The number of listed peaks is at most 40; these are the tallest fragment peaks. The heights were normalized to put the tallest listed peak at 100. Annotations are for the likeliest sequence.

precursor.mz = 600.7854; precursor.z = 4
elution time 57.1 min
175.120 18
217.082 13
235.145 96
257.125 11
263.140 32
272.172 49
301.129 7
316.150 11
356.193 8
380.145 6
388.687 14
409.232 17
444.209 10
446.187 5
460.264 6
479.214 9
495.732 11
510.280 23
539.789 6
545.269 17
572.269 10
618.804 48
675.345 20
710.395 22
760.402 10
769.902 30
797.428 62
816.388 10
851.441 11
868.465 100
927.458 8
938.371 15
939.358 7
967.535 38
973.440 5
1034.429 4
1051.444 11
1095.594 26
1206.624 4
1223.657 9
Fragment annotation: 175.12 y1; 460.26 y3; 388.69 y6++; 495.73 y8++; 545.27 y9++; 618.80 y10++; 675.35 y11++; 760.40 y13++; 301.13 b2; 938.37 b8; 1051.44 b9; 973.44 y8-NH3; 446.19 b3-H2O; 1034.43 b9-NH3
Shortlist:
1. HYYSNTDGLIFVVDSNDRER (near certain)
Mods: none
Molecular formula: C104H154N30O36
Intensity explained: 23%
Bonds covered: 10 of 19
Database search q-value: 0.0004
Protein match: ADP-ribosylation factor 1 (ARF1, Q7KQL3)
Stretches of unproven order: H1-Y2, Y3-D7, V13-D14, S15-D17, R18-E19

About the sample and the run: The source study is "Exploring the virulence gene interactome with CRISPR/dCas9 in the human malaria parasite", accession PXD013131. organism=Plasmodium falciparum 3D7. The protease used was trypsin. Precursors were fragmented using HCD; instrument: Q Exactive HF-X.